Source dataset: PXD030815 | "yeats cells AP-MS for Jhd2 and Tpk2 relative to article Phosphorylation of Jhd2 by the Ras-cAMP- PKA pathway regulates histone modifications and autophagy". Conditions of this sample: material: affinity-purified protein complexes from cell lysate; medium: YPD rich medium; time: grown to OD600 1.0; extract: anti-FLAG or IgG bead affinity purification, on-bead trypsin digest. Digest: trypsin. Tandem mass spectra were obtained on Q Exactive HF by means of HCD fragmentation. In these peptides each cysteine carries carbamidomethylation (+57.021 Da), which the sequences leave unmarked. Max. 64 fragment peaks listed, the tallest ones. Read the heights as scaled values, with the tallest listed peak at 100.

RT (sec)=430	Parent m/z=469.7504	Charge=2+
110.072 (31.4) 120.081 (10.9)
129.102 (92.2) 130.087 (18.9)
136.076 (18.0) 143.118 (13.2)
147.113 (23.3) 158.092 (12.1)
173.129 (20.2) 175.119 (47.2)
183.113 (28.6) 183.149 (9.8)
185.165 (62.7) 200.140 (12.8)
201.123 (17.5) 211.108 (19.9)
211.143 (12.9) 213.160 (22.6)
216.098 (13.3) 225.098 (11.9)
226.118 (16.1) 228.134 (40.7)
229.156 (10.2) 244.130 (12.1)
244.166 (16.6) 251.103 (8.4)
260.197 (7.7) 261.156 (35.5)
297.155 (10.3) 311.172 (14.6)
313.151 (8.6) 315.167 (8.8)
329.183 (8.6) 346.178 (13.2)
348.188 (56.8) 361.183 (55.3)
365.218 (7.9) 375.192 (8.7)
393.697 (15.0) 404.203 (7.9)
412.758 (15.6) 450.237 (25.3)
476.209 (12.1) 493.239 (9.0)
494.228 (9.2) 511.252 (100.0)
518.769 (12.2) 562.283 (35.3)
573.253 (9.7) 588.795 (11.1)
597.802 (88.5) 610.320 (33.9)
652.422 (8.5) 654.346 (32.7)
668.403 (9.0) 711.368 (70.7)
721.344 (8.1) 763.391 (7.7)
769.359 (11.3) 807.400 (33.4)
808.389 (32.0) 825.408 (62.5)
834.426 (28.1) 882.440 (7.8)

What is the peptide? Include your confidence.
INTVYSNK
Confidence: 0.99
Runners-up: none in contention

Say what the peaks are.
147.113 is y1 | 261.156 is y2 | 348.188 is y3 | 511.252 is y4 | 610.320 is y5 | 711.368 is y6 | 825.408 is y7 | 228.134 is b2 | 329.183 is b3 | 129.102 is y1-18 | 130.087 is y1-17 | 244.130 is y2-17 | 493.239 is y4-18 | 494.228 is y4-17 | 807.400 is y7-18 | 808.389 is y7-17 | 404.203 is y7-18^2+ | 211.108 is b2-17 | 311.172 is b3-18 | 200.140 is a2 | 173.129 is int(TV-28) | 183.113 is int(TV-18) | 201.123 is int(TV) | 216.098 is int(NT) | 251.103 is int(YS) | 297.155 is int(NTV-18) | 315.167 is int(NTV) | 136.076 is Y immonium

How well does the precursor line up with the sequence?
Error -0.7 ppm vs. calculated m/z 469.7507.

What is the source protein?
ATP-dependent molecular chaperone HSC82 (HSC82, P15108), residues 20 to 27; number of other genes with the same peptide: 1.

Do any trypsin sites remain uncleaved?
The peptide contains none.